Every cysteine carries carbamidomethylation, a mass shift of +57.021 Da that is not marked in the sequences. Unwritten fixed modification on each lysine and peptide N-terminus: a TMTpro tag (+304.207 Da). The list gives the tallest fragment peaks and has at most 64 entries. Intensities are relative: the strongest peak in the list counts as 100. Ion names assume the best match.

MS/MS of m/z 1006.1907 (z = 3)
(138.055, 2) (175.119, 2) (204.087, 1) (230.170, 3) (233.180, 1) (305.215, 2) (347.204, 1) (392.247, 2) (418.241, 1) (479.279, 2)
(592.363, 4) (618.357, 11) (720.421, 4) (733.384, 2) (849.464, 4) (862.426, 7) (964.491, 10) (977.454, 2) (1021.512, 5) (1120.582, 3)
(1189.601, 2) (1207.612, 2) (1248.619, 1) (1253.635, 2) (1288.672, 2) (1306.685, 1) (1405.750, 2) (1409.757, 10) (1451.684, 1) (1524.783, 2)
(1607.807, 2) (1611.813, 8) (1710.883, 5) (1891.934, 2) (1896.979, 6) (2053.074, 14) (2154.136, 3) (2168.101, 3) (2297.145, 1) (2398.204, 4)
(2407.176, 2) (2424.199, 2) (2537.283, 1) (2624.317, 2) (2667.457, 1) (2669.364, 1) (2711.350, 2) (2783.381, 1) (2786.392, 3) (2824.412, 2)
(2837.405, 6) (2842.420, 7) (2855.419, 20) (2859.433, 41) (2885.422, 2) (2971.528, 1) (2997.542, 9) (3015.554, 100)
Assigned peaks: 175.119: y1, 305.215: tag ion, 347.204: y3, 392.247: b1, 418.241: y4, 479.279: b2, 592.363: b3, 618.357: y6, 720.421: b4, 733.384: y7, 849.464: b5, 862.426: y8, 964.491: b6, 977.454: y9, 1021.512: b7, 1120.582: b8, 1189.601: b9-H2O, 1207.612: b9, 1288.672: b10-H2O, 1306.685: b10, 1405.750: b11, 1409.757: y10, 1524.783: y11, 1607.807: b13, 1611.813: y12, 1710.883: y13, 1896.979: y15, 2053.074: y17, 2168.101: y18, 2297.145: y19, 2407.176: y20-H2O, 2824.412: b22-H2O
Suggested sequence: SSIQEN[+0.9840]GVSVVSDKDEDSLAATR (99%)
Modified residues: deamidation on N6
Precursor error: +0.3 ppm
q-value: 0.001
From protein: tRNA methyltransferase 10 homolog C (Trmt10c, Q5U2R4)
Position in protein: 68-90
Species: Rattus norvegicus
Stretches of unproven order: S18-L19, A21-T22

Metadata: Biological source: Rattus norvegicus. Experimental condition: material: hippocampus; time: young adult (8 weeks old at start); tmt mix: ethanol gavage and water gavage rats; fraction: 12. The protease used was trypsin. Recorded on Q Exactive HF.